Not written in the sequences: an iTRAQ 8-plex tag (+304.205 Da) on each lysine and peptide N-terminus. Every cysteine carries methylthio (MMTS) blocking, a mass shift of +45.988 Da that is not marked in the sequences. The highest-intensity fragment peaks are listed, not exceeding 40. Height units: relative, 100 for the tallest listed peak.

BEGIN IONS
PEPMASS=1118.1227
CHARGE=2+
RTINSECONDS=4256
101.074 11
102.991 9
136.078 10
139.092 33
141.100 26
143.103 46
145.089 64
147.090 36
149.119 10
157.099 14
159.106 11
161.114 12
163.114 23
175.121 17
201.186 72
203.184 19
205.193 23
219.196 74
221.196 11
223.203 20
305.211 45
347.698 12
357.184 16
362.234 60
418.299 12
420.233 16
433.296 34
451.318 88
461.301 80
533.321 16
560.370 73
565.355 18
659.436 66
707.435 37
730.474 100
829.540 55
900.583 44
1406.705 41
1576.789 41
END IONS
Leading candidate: GVVVAVASPDDVDAANK
Certainty: 0.99
Lower-ranked matches: none
Modifications: only the fixed ones
Elemental formula: C83[13C]14H163N25[15N]2O32
Theoretical neutral mass: 2234.2368 Da
Explained intensity: 54%
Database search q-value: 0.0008
Neutral mass: 2234.231 Da
Ion assignments: 730.474 b5 | 451.318 y1 | 461.301 b2 | 560.370 b3 | 659.436 b4 | 362.234 b1 | 829.540 b6 | 305.211 intact tag | 900.583 b7 | 1406.705 y11 | 1576.789 y13 | 707.435 y4 | 565.355 y2

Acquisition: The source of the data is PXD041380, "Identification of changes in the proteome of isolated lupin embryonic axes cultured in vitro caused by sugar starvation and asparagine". The study's record names Lupinus albus and Lupinus mutabilis. Sample conditions: material: embryonic axes; time: 96 h in vitro culture; medium: Heller medium. The proteins underwent trypsin digestion. The instrument in this experiment was Q Exactive.